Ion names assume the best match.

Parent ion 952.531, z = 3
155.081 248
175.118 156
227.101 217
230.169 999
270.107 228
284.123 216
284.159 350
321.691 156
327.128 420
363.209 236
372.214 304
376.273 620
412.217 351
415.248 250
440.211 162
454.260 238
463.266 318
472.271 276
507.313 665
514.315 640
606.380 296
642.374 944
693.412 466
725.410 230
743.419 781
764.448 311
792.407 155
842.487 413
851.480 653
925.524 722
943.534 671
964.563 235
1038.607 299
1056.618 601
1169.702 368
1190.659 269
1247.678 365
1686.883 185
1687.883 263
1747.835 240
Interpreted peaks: 155.081 (int PG); 227.101 (int PE); 230.169 (cleaved tag); 270.107 (int PGD); 284.123 (int GPE); 327.128 (int PGDG); 376.273 (y1); 415.248 (b3); 440.211 (int PGDGI); 507.313 (y2); 514.315 (b4); 606.380 (y3); 642.374 (b5); 693.412 (y4); 725.410 (b6-H2O); 743.419 (b6); 764.448 (y5); 842.487 (b7); 851.480 (y6); 925.524 (b8-H2O); 943.534 (b8); 964.563 (y7); 1038.607 (b9-H2O); 1056.618 (b9); 1169.702 (b10); 1190.659 (y9); 1247.678 (y10); 1686.883 (y15); 1687.883 (y15 iso1)
Best hit: [TMT6plex]-AGGVQTVTLIPGDGIGPEISASVMK[TMT6plex] (99%)
Modifications: a TMT 6/10/11-plex tag on the N-terminus and a TMT 6/10/11-plex tag on K25 | Calculated mass: 2854.5880 Da | Backbone bonds with an ion: 17 of 24 | Neutral mass: 2854.571 Da | Termini: one end was not made by the enzyme | Residues the ladder does not order: A1-G3, P11-I15, P17-E18

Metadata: Enzymatic digestion was performed using trypsin. These are HCD spectra.